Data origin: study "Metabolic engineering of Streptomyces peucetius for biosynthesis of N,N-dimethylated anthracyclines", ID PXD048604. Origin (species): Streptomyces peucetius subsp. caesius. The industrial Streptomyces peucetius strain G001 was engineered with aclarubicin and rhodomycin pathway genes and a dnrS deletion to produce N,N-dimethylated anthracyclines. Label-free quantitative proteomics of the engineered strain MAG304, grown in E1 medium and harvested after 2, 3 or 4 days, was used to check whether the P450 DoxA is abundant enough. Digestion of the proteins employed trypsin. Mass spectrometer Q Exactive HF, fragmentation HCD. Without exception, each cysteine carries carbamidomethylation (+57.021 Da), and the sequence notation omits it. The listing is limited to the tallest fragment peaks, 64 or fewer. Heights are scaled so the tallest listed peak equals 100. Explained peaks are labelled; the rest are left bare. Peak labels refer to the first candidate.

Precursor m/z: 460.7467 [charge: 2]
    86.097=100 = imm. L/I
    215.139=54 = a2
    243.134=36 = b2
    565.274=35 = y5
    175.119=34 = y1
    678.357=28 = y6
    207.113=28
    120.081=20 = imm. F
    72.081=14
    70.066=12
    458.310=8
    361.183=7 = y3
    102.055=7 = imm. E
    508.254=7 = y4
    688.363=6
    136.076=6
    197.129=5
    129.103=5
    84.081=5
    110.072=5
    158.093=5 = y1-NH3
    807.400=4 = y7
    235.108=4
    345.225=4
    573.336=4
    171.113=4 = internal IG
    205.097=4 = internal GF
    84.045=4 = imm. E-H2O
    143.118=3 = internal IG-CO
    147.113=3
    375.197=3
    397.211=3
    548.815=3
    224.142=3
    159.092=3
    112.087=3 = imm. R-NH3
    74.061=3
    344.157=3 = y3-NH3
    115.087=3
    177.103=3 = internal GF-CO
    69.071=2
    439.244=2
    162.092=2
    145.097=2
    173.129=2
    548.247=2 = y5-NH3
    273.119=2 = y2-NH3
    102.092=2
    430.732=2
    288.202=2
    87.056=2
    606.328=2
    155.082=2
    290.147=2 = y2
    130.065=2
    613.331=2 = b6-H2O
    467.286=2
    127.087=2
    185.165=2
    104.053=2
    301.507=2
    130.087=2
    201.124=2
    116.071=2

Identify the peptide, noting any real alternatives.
{"LEIGFADR": "confident"}
Likely also present: SFDDLGIR/2 at m/z 461.74, with 235.108 is b2, 288.202 is y2, 345.225 is y3, 458.310 is y4, 573.336 is y5, 688.363 is y6